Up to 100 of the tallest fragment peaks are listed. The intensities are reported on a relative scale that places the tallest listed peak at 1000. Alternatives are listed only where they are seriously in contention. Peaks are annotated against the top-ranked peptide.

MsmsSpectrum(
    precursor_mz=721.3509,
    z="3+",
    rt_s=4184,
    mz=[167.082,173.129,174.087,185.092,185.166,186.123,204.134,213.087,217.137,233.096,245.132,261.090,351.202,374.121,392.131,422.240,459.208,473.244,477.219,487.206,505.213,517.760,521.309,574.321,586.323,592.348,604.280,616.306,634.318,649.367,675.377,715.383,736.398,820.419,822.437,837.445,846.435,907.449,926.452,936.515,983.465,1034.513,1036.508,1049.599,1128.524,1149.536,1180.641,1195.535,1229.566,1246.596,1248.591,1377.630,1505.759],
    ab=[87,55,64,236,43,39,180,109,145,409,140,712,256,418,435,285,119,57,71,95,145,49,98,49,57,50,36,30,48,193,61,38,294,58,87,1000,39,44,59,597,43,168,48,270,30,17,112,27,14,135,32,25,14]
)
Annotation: 1034.513 = y9, 1246.596 = y11, 487.206 = b5, 822.437 = y7, 174.087 = a2, 675.377 = y6, 574.321 = y5, 517.760 = y9²⁺, 1128.524 = b11, 1377.630 = y12, 1149.536 = y10, 1505.759 = y13, 1229.566 = y11-NH3
Candidates, best first:
1) NSDGLGIKMPDPDFTVNDVK: 90%
Modified residues: none | Molecular formula: C93H148N24O33S | Precursor mass error: -2.4 ppm | Bond coverage: 9 of 19 | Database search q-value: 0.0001 | From protein: Lysine-specific demethylase 2A (Kdm2a, P59997) | Position in protein: 80-99 | Species: Mus musculus | Stretches of unproven order: N1-L5, G6-I7, P12-D13, V16-K20
Further peaks fit a co-eluting peptide: EMMLVTSGAVAFGK, 2+, precursor 720.86. Ions: 204.134 = y2, 261.090 = b2, 351.202 = y3, 392.131 = b3, 422.240 = y4, 505.213 = b4, 521.309 = y5, 592.348 = y6, 604.280 = b5, 649.367 = y7, 736.398 = y8, 837.445 = y9, 936.515 = y10, 1049.599 = y11, 1180.641 = y12

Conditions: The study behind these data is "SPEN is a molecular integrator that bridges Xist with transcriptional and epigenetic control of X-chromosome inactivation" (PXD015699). The analysed material came from Mus musculus. The sample: material: nuclear extract; extract: GFP-trap immunoprecipitate. Protein digestion was performed with trypsin. Fragmentation: HCD; instrument: Q Exactive HF-X.